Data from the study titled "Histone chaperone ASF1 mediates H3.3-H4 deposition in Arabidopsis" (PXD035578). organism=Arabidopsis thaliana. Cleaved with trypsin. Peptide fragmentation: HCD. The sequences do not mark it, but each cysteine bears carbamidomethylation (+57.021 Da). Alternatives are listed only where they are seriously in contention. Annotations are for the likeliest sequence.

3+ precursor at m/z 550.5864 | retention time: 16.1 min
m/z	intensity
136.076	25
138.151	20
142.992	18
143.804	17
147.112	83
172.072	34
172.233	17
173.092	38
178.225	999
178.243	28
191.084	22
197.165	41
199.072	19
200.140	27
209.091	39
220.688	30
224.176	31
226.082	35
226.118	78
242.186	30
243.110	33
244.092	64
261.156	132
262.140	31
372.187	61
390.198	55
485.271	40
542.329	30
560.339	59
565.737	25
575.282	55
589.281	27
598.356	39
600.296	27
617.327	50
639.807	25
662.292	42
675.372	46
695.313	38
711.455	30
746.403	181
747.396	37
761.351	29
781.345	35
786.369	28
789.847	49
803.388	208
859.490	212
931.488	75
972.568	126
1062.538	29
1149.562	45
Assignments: 147.112 is y1; 226.082 is b3-17; 243.110 is b3; 261.156 is y2; 372.187 is y3-18; 390.198 is y3; 485.271 is y4-18; 575.282 is y10^2+; 600.296 is y5-17; 617.327 is y5; 639.807 is y11^2+; 695.313 is b13^2+; 761.351 is y13^2+; 781.345 is y14-17^2+; 786.369 is y7-17; 789.847 is y14^2+; 803.388 is y7; 931.488 is y8; 1062.538 is y9; 1149.562 is y10
Candidate peptides:
#1 AGNEESMKGENLENK (prob. 99%)
Formula: C65H108N20O28S; Explained intensity: 32%; Backbone bonds with an ion: 12 of 14; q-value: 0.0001; Neutral mass: 1648.737 Da
Probably co-isolated: KLIADGKLDK (2+, m/z 550.84): 242.186 is b2; 262.140 is y2; 560.339 is y5; 598.356 is b6; 675.372 is y6; 746.403 is y7; 859.490 is y8